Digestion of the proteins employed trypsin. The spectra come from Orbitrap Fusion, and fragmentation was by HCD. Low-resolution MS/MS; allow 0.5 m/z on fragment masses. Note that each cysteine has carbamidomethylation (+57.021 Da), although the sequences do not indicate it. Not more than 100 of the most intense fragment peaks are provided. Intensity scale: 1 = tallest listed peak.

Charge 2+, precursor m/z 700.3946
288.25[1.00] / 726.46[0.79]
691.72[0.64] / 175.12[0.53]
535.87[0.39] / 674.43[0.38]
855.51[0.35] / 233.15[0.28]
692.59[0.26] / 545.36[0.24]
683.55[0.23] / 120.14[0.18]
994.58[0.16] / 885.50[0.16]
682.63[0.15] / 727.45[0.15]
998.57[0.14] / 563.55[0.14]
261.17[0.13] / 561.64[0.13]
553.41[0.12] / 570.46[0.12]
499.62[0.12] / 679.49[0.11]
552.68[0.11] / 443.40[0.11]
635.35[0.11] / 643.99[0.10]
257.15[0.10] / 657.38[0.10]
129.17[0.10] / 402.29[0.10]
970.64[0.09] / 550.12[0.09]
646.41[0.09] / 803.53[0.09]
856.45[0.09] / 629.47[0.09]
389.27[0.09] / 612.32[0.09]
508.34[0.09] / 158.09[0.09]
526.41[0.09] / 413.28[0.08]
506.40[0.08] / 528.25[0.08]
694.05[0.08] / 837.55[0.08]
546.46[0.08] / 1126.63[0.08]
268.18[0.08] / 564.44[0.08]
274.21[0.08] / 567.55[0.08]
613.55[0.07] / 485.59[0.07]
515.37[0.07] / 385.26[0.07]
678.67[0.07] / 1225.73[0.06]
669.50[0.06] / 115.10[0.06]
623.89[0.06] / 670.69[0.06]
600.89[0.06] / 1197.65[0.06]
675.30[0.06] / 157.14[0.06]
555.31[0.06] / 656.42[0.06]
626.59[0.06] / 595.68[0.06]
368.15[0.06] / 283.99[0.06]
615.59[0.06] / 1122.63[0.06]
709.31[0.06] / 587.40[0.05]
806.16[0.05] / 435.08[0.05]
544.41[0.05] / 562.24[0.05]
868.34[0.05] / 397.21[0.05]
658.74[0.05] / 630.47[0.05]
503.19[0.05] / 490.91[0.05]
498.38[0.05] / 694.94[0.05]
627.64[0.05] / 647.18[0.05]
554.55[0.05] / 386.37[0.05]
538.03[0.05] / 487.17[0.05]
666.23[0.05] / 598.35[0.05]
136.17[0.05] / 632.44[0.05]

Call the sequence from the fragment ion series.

Neutral mass 1398.775 Da (precursor m/z 700.3946, 2+).

y ladder from the C-terminus, baseline water + proton = 19.018:
y1 175.12: +156.10 = R
y2 274.21: +99.09 = V
y3 402.29: +128.08 = K/Q
y4 515.37: +113.08 = L/I
y5 629.47: +114.10 = N
y6 726.46: +96.99 = P
y7 855.51: +129.05 = E
Step from the final y ion to the whole peptide (MH+): 544.27 = a stretch that the mass alone does not identify

From a start of one proton (1.007), the b ions read from the N-terminal end:
b2 261.17: +260.16 = a gap (could be E + M, or F + L/I, or L/I + M(+15.99), or P + Y, in either order)
b3 389.27: +128.10 = K/Q
b4 545.36: +156.09 = R
b5 674.43: +129.07 = E
b7 885.50: +211.07 = a gap (could be N + P, in either order)
b8 998.57: +113.07 = L/I
b9 1126.63: +128.06 = K/Q
b10 1225.73: +99.10 = V
Delta mass, final b ion to full peptide (MH+ minus water): 156.04 = R

Together the steps give <260.16>(K/Q)REPNL(K/Q)VR, with each open stretch written as its mass. Mass does not tell L from I, so L stands for either.

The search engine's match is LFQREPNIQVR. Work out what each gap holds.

LF accounts for the 260.16 gap (calc. 260.152).
Peptide mass: 1398.773 Da (calculated).

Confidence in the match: confident
Marked peaks: Imm-F (120.14); y1-H2O (157.14); y1-NH3 (158.09); y1 (175.12); a2 (233.15); y2-NH3 (257.15); b2 (261.17); y2 (274.21); y3-NH3 (385.26); b3 (389.27); y3 (402.29); b7^2+ (443.40); y4-NH3 (498.38); y8^2+ (506.40); y4 (515.37); b4-NH3 (528.25); b4 (545.36); b4 isotope (546.46); y9^2+ (570.46); y5 (629.47); y10^2+ (643.99); a5 (646.41); b5-H2O (656.42); b5-NH3 (657.38); b5 (674.43); b5 isotope (675.30); p-H2O^2+ (691.72); y6 (726.46); y6 isotope (727.45); y7-H2O (837.55); y7 (855.51); y7 isotope (856.45); b7 (885.50); y8-NH3 (994.58); b8 (998.57); y9-NH3 (1122.63); b9 (1126.63); b10 (1225.73)